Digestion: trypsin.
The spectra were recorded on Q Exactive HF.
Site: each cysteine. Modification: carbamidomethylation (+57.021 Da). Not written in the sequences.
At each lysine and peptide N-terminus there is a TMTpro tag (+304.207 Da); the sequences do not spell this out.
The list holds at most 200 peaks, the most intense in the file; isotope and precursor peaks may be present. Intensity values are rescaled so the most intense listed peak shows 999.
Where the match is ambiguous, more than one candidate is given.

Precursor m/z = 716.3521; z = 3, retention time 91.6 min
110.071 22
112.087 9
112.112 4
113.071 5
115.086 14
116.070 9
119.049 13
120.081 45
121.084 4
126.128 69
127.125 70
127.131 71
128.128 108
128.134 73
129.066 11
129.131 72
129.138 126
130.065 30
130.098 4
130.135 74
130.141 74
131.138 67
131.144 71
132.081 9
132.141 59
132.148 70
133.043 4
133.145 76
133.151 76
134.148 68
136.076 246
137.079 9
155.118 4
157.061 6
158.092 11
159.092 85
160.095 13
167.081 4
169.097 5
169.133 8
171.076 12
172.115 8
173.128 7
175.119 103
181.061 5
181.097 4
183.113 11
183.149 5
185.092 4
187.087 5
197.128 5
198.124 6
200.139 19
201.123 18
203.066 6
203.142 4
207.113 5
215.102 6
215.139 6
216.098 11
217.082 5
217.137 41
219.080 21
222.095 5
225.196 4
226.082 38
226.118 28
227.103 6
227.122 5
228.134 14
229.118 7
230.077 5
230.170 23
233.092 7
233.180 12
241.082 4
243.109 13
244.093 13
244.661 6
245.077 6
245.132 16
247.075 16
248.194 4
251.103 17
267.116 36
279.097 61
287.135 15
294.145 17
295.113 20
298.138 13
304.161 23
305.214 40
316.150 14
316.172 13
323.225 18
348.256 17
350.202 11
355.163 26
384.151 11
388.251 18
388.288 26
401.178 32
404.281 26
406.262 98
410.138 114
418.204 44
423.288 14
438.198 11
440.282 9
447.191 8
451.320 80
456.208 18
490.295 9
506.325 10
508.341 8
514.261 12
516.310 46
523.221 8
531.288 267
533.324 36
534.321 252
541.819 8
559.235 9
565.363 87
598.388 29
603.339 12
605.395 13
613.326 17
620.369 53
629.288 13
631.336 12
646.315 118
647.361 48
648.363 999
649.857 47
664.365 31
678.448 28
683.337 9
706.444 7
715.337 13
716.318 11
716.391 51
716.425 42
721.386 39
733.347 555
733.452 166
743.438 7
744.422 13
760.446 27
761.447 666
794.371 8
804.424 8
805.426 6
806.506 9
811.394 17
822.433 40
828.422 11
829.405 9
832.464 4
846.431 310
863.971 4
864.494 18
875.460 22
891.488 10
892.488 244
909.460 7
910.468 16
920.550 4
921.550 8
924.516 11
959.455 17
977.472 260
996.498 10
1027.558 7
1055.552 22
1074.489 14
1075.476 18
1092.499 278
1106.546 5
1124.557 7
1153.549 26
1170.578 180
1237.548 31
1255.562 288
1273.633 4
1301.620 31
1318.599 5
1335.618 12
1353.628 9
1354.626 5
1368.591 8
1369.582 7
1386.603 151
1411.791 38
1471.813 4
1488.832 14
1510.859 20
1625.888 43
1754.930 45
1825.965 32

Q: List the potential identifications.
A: TQNIMYDMISDLNER
Conf.: very strong
Other possibilities: -

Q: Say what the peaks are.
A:
imm. R-NH3 112.087
reporter ion 126.128
reporter ion 127.125
reporter ion 127.131
reporter ion 128.128
reporter ion 128.134
reporter ion 129.131
reporter ion 129.138
reporter ion 130.135
reporter ion 130.141
reporter ion 131.138
reporter ion 131.144
reporter ion 132.141
reporter ion 132.148
reporter ion 133.145
reporter ion 133.151
reporter ion 134.148
imm. Y 136.076
imm. Y iso1 137.079
y1-NH3 158.092
int(IS-CO) 173.128
y1 175.119
int(IS-H2O) 183.113
int(NI-CO) 200.139
int(IS) 201.123
int(SD) 203.066
int(NE-CO) 216.098
int(IM-CO) 217.137
int(DM-CO) 219.080
int(NE-H2O) 226.082
int(NI) 228.134
int(DL) 229.118
int(QN) 243.109
int(NE) 244.093
int(IM) 245.132
int(DM) 247.075
int(YD-CO) 251.103
int(MY-CO) 267.116
int(YD) 279.097
y2-NH3 287.135
int(MY) 295.113
int(ISD-H2O) 298.138
y2 304.161
whole tag 305.214
int(ISD) 316.150
y3-NH3 401.178
b1 406.262
int(MYD) 410.138
y3 418.204
int(DMIS) 447.191
a2 506.325
y4-NH3 514.261
b2-H2O 516.310
int(IMYD) 523.221
y4 531.288
b2 534.321
a3 620.369
y5-NH3 629.288
b3-NH3 631.336
y5 646.315
b3 648.363
y6 733.347
a4 733.452
b4-H2O 743.438
b4-NH3 744.422
b4 761.447
y7-H2O 828.422
y7-NH3 829.405
y7 846.431
a5 864.494
b5-NH3 875.460
b5 892.488
y8-H2O 959.455
y8 977.472
a6 1027.558
b6 1055.552
y9-H2O 1074.489
y9-NH3 1075.476
y9 1092.499
b7-NH3 1153.549
b7 1170.578
y10-H2O 1237.548
y10 1255.562
b8 1301.620
y11-H2O 1368.591
y11-H2O iso1 1369.582
y11 1386.603